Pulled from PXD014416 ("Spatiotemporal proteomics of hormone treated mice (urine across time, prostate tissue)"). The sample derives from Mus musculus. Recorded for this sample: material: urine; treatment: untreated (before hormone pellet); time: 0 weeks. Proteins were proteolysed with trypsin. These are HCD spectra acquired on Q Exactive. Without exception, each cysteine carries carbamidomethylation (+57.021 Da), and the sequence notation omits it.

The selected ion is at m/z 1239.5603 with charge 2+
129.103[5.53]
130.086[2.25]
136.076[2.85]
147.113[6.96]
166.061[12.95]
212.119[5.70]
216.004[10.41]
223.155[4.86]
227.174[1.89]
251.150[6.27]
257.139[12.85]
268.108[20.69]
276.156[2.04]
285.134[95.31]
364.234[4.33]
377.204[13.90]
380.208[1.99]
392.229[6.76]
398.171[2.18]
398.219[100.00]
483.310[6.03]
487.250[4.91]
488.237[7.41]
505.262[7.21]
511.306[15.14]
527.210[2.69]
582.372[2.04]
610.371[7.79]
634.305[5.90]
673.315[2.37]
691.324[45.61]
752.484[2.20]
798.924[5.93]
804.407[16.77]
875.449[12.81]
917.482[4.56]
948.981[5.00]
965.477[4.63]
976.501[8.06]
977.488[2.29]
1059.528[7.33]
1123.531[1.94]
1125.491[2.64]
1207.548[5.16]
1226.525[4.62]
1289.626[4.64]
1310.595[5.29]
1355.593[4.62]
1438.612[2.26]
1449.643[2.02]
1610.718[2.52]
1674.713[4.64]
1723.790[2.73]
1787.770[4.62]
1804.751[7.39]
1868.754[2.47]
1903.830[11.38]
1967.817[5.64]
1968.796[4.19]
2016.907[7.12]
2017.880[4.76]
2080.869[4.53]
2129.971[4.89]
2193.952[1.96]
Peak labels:
m/z 147.113: y1 +K
m/z 276.156: y2 +E
m/z 377.204: y3 +T
m/z 505.262: y4 +Q
m/z 634.305: y5 +E
m/z 691.324: y6 +G
m/z 804.407: y7 +I
m/z 875.449: y8 +A
m/z 976.501: y9 +T
m/z 1123.531: y10 +M[+15.9949]
m/z 1868.754: y16
m/z 1967.817: y17 +V
m/z 285.134: b2 +FH
m/z 398.219: b3 +L
m/z 511.306: b4 +I
m/z 610.371: b5 +V
m/z 965.477: b8 +N[-17.0265]EE
m/z 1125.491: b9 +C
m/z 1355.593: b11 +TE
m/z 1674.713: b14 +M[+15.9949]TA
m/z 129.103: y1-H2O
m/z 130.086: y1-NH3
m/z 487.250: y4-H2O
m/z 488.237: y4-NH3
m/z 673.315: y6-H2O
m/z 1059.528: y10-CH4SO
m/z 1289.626: y12-CH4SO
m/z 1804.751: y16-CH4SO
m/z 1903.830: y17-CH4SO
m/z 2016.907: y18-CH4SO
m/z 380.208: b3-H2O
m/z 1610.718: b14-CH4SO
m/z 1723.790: b15-CH4SO
m/z 257.139: a2
m/z 483.310: a4
m/z 223.155: int. HL-CO
m/z 227.174: int. LI
m/z 251.150: int. HL
m/z 364.234: int. HLI
Putative peptide: FHLIVN[-17.0265]EECTEM[+15.9949]TAIGEQTEK
Chance of being right: 0.70
Also possible: n/a